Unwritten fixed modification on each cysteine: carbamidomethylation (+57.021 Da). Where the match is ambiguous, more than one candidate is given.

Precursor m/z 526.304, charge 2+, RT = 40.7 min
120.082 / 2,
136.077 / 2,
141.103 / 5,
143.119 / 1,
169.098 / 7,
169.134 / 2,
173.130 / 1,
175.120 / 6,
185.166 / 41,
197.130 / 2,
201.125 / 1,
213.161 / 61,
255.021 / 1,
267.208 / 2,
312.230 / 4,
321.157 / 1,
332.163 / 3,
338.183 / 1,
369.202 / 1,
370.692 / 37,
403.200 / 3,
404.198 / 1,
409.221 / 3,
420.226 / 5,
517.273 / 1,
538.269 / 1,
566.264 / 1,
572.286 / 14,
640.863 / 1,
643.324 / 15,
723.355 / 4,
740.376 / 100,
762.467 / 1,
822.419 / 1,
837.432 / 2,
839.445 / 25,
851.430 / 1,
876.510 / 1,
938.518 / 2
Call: LVVPAYAYR - 99%
Mods: none | Chemical formula: C51H78N12O12 | Explained intensity: 94% | Neutral mass: 1050.593 Da | Residues whose order the peaks leave open: none
Ions assigned:
120.082 / 2 n/a,
136.077 / 2 imm Y,
141.103 / 5 internal PA-CO,
143.119 / 1 n/a,
169.098 / 7 internal PA,
169.134 / 2 internal VP-CO,
173.130 / 1 n/a,
175.120 / 6 y1+,
185.166 / 41 a2+,
197.130 / 2 internal VP,
201.125 / 1 n/a,
213.161 / 61 b2+,
255.021 / 1 n/a,
267.208 / 2 n/a,
312.230 / 4 b3+,
321.157 / 1 y2-NH3+,
332.163 / 3 internal PAY,
338.183 / 1 y2+,
369.202 / 1 n/a,
370.692 / 37 y6++,
403.200 / 3 internal PAYA,
404.198 / 1 n/a,
409.221 / 3 y3+,
420.226 / 5 y7++,
517.273 / 1 n/a,
538.269 / 1 n/a,
566.264 / 1 internal PAYAY,
572.286 / 14 y4+,
640.863 / 1 n/a,
643.324 / 15 y5+,
723.355 / 4 y6-NH3+,
740.376 / 100 y6+,
762.467 / 1 n/a,
822.419 / 1 y7-NH3+,
837.432 / 2 n/a,
839.445 / 25 y7+,
851.430 / 1 n/a,
876.510 / 1 n/a,
938.518 / 2 y8+

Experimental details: Sample: Homo sapiens. For these spectra the fragmentation method was HCD.